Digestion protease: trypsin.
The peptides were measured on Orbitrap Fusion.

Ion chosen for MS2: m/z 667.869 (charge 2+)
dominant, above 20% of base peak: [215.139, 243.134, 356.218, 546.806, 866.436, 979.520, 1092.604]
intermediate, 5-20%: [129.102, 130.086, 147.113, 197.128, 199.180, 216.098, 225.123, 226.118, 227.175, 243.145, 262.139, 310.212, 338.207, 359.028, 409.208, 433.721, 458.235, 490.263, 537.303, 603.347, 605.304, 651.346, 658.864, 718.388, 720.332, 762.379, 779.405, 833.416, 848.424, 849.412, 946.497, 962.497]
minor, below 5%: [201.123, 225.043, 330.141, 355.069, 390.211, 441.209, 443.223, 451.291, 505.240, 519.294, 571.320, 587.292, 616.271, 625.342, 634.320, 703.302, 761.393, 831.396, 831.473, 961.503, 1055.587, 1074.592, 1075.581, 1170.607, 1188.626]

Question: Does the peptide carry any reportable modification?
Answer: The answer is no.

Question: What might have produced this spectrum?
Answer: ELLLSQNKFDK
Est. probability: 99%

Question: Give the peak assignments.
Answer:
y1-H2O 129.10
y1-NH3 130.09
y1 147.11
internal LL-CO 199.18
internal LS 201.12
a2 215.14
internal SQ 216.10
b2-H2O 225.12
internal LL 227.18
b2 243.13
internal NK 243.15
y2 262.14
internal SQN 330.14
b3-H2O 338.21
b3 356.22
internal NKF 390.21
y3 409.21
y7 2+ 433.72
internal LSQN 443.22
b4-H2O 451.29
internal SQNK 458.24
y8 2+ 490.26
internal NKFD 505.24
y4-H2O 519.29
y4 537.30
y9 2+ 546.81
y10 2+ 603.35
y5-NH3 634.32
y5 651.35
precursor-H2O 2+ 658.86
y6-H2O 761.39
y6-NH3 762.38
y6 779.41
y7-H2O 848.42
y7-NH3 849.41
y7 866.44
y8-H2O 961.50
y8-NH3 962.50
y8 979.52
b9-H2O 1055.59
y9-H2O 1074.59
y9-NH3 1075.58
y9 1092.60
b10-H2O 1170.61
b10 1188.63

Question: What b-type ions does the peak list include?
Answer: b2, b3 and b10.

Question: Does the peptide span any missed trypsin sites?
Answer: 1, C-terminal to K8.

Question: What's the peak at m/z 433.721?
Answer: That peak, m/z 433.721, is y7 2+: the last 7 residues (SQNKFDK), charge 2+.

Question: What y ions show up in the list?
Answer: y1, y2, y3, y4, y5, y6, y7, y8, y9 and y10.